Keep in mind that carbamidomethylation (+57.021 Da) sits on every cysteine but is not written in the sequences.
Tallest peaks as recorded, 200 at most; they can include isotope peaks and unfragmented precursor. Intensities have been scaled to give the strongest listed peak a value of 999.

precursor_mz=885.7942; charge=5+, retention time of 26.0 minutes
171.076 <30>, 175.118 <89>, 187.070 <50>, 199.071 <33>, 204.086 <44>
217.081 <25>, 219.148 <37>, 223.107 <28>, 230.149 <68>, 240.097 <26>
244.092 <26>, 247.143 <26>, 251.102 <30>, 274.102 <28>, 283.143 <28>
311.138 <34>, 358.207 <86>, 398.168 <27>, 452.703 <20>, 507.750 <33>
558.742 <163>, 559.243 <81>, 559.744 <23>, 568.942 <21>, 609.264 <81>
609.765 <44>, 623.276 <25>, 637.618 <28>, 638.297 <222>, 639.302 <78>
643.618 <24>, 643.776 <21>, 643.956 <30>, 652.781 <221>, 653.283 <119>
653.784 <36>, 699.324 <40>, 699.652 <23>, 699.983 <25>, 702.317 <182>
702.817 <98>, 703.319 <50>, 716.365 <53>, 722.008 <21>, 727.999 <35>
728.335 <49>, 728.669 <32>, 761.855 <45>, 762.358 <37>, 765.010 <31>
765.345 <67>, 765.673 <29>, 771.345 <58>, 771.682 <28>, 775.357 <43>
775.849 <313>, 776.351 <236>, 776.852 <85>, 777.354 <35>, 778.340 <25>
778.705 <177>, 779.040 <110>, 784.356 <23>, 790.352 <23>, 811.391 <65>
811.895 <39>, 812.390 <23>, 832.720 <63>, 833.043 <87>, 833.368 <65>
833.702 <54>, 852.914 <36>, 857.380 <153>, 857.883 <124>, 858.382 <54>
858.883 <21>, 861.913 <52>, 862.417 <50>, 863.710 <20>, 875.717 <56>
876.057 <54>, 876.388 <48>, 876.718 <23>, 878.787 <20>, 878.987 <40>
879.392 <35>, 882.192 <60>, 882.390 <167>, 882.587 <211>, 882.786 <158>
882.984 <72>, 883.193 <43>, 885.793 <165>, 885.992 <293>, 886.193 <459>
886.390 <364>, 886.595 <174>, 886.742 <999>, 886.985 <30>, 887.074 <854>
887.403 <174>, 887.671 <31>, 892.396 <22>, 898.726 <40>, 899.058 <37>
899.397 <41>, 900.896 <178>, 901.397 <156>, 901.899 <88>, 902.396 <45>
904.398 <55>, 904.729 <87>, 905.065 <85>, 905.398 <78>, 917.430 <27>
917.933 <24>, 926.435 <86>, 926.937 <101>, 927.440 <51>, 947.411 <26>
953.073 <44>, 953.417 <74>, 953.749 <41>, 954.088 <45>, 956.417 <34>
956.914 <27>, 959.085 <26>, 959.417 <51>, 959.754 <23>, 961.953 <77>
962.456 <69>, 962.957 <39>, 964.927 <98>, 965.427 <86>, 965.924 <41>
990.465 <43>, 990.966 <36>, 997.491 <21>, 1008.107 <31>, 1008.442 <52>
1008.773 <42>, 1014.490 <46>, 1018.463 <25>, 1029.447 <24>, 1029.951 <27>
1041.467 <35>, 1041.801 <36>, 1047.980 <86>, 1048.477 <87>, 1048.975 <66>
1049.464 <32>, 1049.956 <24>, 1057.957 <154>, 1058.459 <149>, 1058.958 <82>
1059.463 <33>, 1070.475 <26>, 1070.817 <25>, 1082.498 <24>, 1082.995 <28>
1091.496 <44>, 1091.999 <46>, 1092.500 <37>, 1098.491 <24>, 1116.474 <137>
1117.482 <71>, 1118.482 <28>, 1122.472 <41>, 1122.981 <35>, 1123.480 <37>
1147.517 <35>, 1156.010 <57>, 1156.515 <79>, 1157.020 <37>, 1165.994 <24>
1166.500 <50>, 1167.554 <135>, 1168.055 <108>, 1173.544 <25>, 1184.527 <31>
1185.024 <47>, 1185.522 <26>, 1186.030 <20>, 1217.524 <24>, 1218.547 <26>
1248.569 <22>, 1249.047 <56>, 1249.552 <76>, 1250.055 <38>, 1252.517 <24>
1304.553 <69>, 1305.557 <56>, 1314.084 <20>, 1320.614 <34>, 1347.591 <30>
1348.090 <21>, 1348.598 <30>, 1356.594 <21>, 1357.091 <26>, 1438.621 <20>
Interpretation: TKQPQENTTHVEEVTEAGDSEGEQSYFVSTPDEHPGGHDR
ID confidence: firm
Alternatives: none in contention
Modifications: none | Matched intensity: 65% | Bonds covered: 24 of 39 | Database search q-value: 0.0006 | Precursor neutral mass: 4423.935 Da
Assigned peaks:
- precursor(5+) 13C2, 886.193
- precursor(5+) 13C3, 886.390
- y14(2+), 775.849
- precursor(5+) 13C, 885.992
- y14(2+) 13C, 776.351
- y6, 638.297
- y12(2+), 652.781
- precursor-NH3(5+) 13C, 882.587
- y13(2+), 702.317
- y16(2+), 900.896
- precursor-NH3(5+), 882.390
- precursor(5+), 885.793
- y10(2+), 558.742
- precursor-NH3(5+) 13C2, 882.786
- y16(2+) 13C, 901.397
- y19(2+), 1057.957
- y15(2+), 857.380
- y19(2+) 13C, 1058.459
- y10, 1116.474
- y15(2+) 13C, 857.883
- y12(2+) 13C, 653.283
- b16(2+) 13C, 926.937
- y17(2+), 964.927
- y13(2+) 13C, 702.817
- y1, 175.118
- y16(2+) 13C2, 901.899
- b19(2+) 13C, 1048.477
- b19(2+), 1047.980
- b3, 358.207
- y17(2+) 13C, 965.427
- b16(2+), 926.435
- y14(2+) 13C2, 776.852
- y19(2+) 13C2, 1058.958
- y10(2+) 13C, 559.243
- y11(2+), 609.264
- b21(2+) 13C, 1156.515
- y6 13C, 639.302
- b17(2+), 961.953
- b23(2+) 13C, 1249.552
- precursor-NH3(5+) 13C3, 882.984
- y10 13C, 1117.482
- y12, 1304.553
- b17(2+) 13C, 962.456
- b2, 230.149
- b19(2+) 13C2, 1048.975
- b14(2+), 811.391
- precursor-H2O(5+), 882.192
- b21(2+), 1156.010
- b23(2+), 1249.047
- y12 13C, 1305.557
- b24(3+), 875.717
- y8, 904.398
- b24(3+) 13C, 876.057
- y15(2+) 13C2, 858.382
- b27(3+) 13C, 1008.442
- b15(2+), 861.913
- b16(2+) 13C2, 927.440
- b26(3+) 13C, 959.417
- b15(2+) 13C, 862.417
- y13(2+) 13C2, 703.319
- y21(2+) 13C, 1166.500
- int EG, 187.070
- b20(3+) 13C, 728.335
- b24(3+) 13C2, 876.388
- b22(2+) 13C, 1185.024
- b20(2+) 13C, 1091.999
- y16(2+) 13C3, 902.396
- b13(2+), 761.855
- y11(2+) 13C, 609.765
- b20(2+), 1091.496
- y7, 775.357
- b18(2+), 990.465
- b27(3+) 13C2, 1008.773
- y17(2+) 13C2, 965.924
- y20(2+), 1122.472
- b17(2+) 13C2, 962.957
- b14(2+) 13C, 811.895
- b23(2+) 13C2, 1250.055
- b13(2+) 13C, 762.358
- y20(2+) 13C2, 1123.480
- b21(2+) 13C2, 1157.020
- b20(2+) 13C2, 1092.500
- int FV-CO, 219.148
- b15-H2O(2+), 852.914
- b18(2+) 13C, 990.966
- y12(2+) 13C2, 653.784
- y20(2+) 13C, 1122.981
- y14(2+) 13C3, 777.354
- b20(3+), 727.999
- y6-NH3(2+), 311.138
- y17-NH3(2+), 956.417
- int SE-H2O, 199.071
- y19(2+) 13C3, 1059.463
- b20(3+) 13C2, 728.669
- b27(3+), 1008.107
- b22(2+), 1184.527
- y17(3+) 13C, 643.956
- int SY, 251.102
- b25-H2O(2+), 1347.591
- b25-H2O(2+) 13C2, 1348.598
- int SEG, 274.102
- b20-H2O(2+) 13C, 1082.995
- y10 13C2, 1118.482
- int SY-CO, 223.107
- int SYF, 398.168
- y18(2+) 13C, 1029.951
- y17-NH3(2+) 13C, 956.914
- b16-H2O(2+), 917.430
- int EN, 244.092
- int FV, 247.143
- b26(3+), 959.085
- b22(2+) 13C2, 1185.522
- b25(2+) 13C, 1357.091
- int SE, 217.081
- b16-H2O(2+) 13C, 917.933
- y18(2+), 1029.447
- y21(2+), 1165.994
- y11, 1217.524
- y17(3+), 643.618
- b20-H2O(2+), 1082.498
- b14(2+) 13C2, 812.390
- b26(3+) 13C2, 959.754
- b24(3+) 13C3, 876.718
- y10(2+) 13C2, 559.744
- y15(2+) 13C3, 858.883
- b25-H2O(2+) 13C, 1348.090
- b25(2+), 1356.594
- y12-H2O(2+), 643.776
- y8(2+), 452.703
- b22(2+) 13C3, 1186.030

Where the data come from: Tissue samples come in paired C and N pieces from nine donors (G2–G10), possibly cancer and adjacent normal tissue. Plasma and RB samples were processed in triplicate with additional pretreatment variants (SMSC, RPR). Protease used: trypsin. The fragments were produced by HCD.